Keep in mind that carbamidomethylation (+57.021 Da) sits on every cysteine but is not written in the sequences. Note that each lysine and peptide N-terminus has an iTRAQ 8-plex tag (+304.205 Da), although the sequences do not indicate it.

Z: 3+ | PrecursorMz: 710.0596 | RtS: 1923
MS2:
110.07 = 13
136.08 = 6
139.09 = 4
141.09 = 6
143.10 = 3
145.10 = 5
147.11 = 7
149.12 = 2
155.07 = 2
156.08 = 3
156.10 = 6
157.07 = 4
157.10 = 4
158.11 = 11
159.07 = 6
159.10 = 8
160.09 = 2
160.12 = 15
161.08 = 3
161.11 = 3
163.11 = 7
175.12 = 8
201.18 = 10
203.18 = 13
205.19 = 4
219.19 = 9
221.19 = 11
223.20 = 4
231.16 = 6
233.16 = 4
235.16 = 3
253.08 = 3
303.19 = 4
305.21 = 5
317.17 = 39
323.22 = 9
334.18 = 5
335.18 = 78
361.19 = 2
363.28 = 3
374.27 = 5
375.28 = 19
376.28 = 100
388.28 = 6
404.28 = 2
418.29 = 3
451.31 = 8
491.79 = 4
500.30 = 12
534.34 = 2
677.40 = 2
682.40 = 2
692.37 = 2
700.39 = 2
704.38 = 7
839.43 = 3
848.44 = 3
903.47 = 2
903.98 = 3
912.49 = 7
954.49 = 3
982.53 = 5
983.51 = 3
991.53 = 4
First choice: no reliable match

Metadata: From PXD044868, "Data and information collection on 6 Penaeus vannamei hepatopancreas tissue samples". The sample was sourced from Penaeus vannamei. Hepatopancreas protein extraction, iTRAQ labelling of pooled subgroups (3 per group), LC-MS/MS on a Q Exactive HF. Conditions of this sample: material: hepatopancreas; treatment: white spot syndrome virus infection; time: 12 h post infection. The enzyme used for digestion was trypsin. The instrument used was Q Exactive HF.